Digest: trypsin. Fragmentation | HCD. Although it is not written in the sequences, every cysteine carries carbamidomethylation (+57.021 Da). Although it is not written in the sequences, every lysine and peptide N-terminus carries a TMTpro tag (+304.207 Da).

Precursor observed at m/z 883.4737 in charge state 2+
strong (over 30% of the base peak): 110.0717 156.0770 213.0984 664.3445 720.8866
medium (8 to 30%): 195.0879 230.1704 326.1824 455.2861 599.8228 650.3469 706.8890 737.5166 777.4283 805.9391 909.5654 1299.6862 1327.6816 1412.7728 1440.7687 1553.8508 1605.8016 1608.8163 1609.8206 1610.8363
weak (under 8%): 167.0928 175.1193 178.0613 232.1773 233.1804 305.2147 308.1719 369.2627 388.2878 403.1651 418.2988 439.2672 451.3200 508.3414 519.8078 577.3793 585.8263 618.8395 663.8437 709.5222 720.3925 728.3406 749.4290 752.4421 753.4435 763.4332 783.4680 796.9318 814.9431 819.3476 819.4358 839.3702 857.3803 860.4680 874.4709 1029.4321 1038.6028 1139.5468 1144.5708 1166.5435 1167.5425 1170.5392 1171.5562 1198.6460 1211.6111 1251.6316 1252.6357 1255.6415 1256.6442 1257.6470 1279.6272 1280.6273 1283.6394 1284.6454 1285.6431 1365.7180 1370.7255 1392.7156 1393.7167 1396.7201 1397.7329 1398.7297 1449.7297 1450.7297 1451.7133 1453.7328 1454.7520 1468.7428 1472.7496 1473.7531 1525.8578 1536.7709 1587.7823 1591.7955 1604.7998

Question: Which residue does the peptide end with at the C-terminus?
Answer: Histidine (H)

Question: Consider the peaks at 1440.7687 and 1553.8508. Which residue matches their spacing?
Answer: The distance between the peaks is 113.0821, which fits the residue mass of leucine or isoleucine (L/I), 113.0841.

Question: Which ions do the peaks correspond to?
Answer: 156.0770 -> y1 +H, 213.0984 -> y2 +G, 326.1824 -> y3 +L, 439.2672 -> y4 +L, 728.3406 -> y6 +CE, 857.3803 -> y7 +E, 1029.4321 -> y9 +GD, 737.5166 -> b1 +K, 909.5654 -> b3 +GD, 1038.6028 -> b4 +E, 1198.6460 -> b5 +C, 599.8228 -> b5++, 1327.6816 -> b6 +E, 664.3445 -> b6++, 1440.7687 -> b7 +L, 720.8866 -> b7++, 1553.8508 -> b8 +L, 777.4283 -> b8++, 805.9391 -> b9++ +G, 195.0879 -> y2-H2O, 308.1719 -> y3-H2O, 839.3702 -> y7-H2O, 796.9318 -> b9-H2O++, 709.5222 -> a1, 1299.6862 -> a6, 1412.7728 -> a7, 1525.8578 -> a8, 874.4709 -> precursor-H2O++, 403.1651 -> internal CEL, 110.0717 -> imm H, 305.2147 -> whole tag

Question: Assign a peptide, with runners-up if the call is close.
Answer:
  KGDECELLGH - confident